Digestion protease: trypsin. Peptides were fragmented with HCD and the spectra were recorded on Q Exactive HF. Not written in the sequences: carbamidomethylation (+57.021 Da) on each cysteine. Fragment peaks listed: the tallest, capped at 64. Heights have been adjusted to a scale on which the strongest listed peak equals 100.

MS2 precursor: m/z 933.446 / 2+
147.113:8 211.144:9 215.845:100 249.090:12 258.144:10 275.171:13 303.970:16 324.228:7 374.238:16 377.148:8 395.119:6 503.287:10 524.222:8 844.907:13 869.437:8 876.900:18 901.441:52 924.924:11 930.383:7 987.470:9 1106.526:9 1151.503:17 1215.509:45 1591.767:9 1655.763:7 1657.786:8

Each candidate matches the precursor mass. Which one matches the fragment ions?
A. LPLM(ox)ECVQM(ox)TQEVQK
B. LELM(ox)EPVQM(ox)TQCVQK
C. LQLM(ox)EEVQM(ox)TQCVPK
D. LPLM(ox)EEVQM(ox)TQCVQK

A fits best. Count the b and y ions that match: 9 for A, 4 for B, 4 for C and 7 for D.

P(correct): 99%
Matched peaks: parent-CH4SO^2+ 901.441 | y(14)^2+ 876.900 | y(3) 374.238 | y(2) 275.171 | y(14)-CH4SO^2+ 844.907 | parent-NH3^2+ 924.924 | y(2)-NH3 258.144 | y(4) 503.287 | b(8) 987.470 | b(2) 211.144 | internal QM(ox)T 377.148 | y(1) 147.113 | y(13) 1655.763 | b(3) 324.228